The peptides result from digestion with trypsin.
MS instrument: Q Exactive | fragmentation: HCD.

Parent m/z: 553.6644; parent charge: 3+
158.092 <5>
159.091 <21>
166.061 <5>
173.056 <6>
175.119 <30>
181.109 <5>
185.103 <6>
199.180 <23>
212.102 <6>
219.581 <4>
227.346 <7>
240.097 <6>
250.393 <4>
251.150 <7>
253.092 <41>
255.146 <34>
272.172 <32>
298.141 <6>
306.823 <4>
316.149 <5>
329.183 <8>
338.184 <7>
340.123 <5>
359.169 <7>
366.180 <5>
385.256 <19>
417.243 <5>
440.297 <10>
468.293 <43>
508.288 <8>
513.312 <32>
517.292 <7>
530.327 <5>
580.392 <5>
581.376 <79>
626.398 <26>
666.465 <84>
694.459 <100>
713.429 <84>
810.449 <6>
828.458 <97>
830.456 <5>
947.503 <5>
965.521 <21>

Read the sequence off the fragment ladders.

The 3+ precursor ion, m/z 553.6644, has neutral mass 1657.971 Da.

y series read C-terminus first; origin at water plus a proton (19.018):
y1 175.119: +156.101 = R
y2 272.172: +97.053 = P
y3 385.256: +113.084 = L/I
y4 513.312: +128.056 = Q
y5 626.398: +113.086 = L/I
y6 713.429: +87.031 = S
y7 828.458: +115.029 = D
y8 965.521: +137.063 = H
From the final y ion to the full peptide (MH+): 693.46 = an unassigned stretch

b series, read from the N-terminus, starting from a proton (1.007):
b? 185.103: +184.096 = perhaps P + S (order unknown)
b? 468.293: +283.190 = an unassigned stretch
b? 581.376: +113.083 = L/I
b? 694.459: +113.083 = L/I

Together the steps give [184.096][283.190]LLHDSLQLPR, with each open stretch written as its mass. Mass does not tell L from I, so L stands for either.

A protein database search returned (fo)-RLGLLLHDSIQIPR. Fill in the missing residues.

- (fo)-R: calculated 184.096, observed 184.096
- LGL: calculated 283.190, observed 283.190
Peptide mass: 1657.963 Da (calculated).

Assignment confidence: high, 90%
Fragment annotation: y1-NH3+ = 158.092 | y1+ = 175.119 | b1+ = 185.103 | int(LH) = 251.150 | int(HD) = 253.092 | y2-NH3+ = 255.146 | y2+ = 272.172 | int(DSI-H2O) = 298.141 | int(DSI) = 316.149 | int(SIQ) = 329.183 | b3-NH3+ = 338.184 | int(HDS) = 340.123 | int(LHD) = 366.180 | y3+ = 385.256 | a4+ = 440.297 | b4+ = 468.293 | b9-H2O++ = 508.288 | y4+ = 513.312 | b9++ = 517.292 | b5+ = 581.376 | y5+ = 626.398 | a6+ = 666.465 | b6+ = 694.459 | y6+ = 713.429 | y7-H2O+ = 810.449 | y7+ = 828.458 | y8-H2O+ = 947.503 | y8+ = 965.521